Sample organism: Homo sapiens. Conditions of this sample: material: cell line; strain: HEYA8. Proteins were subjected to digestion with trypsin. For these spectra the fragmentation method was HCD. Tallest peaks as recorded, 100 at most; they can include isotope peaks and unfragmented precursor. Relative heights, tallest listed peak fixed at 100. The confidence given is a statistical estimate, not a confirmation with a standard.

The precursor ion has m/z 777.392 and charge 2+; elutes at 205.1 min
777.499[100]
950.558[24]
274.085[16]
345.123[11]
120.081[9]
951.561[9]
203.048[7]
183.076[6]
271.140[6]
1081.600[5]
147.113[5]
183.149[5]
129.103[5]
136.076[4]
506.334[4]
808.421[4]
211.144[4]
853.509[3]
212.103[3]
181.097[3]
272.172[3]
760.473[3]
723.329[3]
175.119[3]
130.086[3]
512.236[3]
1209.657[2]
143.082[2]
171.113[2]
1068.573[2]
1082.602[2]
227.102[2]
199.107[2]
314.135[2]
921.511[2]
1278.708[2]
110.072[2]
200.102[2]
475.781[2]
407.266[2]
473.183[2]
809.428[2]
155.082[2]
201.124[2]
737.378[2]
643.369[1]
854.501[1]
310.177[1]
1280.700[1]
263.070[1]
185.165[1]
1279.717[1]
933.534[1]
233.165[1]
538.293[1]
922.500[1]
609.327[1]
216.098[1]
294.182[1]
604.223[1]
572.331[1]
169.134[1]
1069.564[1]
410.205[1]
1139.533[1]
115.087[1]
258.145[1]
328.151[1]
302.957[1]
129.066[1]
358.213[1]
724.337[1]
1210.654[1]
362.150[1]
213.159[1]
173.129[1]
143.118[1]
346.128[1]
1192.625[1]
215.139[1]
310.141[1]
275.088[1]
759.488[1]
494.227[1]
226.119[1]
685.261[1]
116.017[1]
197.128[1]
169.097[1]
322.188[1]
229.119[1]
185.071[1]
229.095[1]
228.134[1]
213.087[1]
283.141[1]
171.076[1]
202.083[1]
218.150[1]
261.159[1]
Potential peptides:
#1 [Acetyl]-C[Carbamidomethyl]AAQMPPLAHIFR, secure
Modified residues: acetylation on the N-terminus and carbamidomethylation on C1; Backbone bonds with an ion: 10 of 12; Organism: Homo sapiens; Precursor neutral mass: 1552.769 Da; Stretches of unproven order: P7-L8, H10-I11
Labelled peaks:
y1 175.119
y2 322.188
y4 572.331
y5 643.369
y7 853.509
y8 950.558
y8^2+ 475.781
y9 1081.600
y10 1209.657
y11 1280.700
b1 203.048
b2 274.085
b3 345.123
b4 473.183
b5 604.223
y8-NH3 933.534
y10-NH3 1192.625
internal AA-CO 115.087
internal AA 143.082
internal PL-CO 183.149
internal AQ 200.102
internal PL 211.144
internal IF-CO 233.165
internal IF 261.159
internal AAQ 271.140
imm H 110.072
imm F 120.081
b2 isotope 275.088
b3 isotope 346.128
y8 isotope 951.561
y9 isotope 1082.602
y10 isotope 1210.654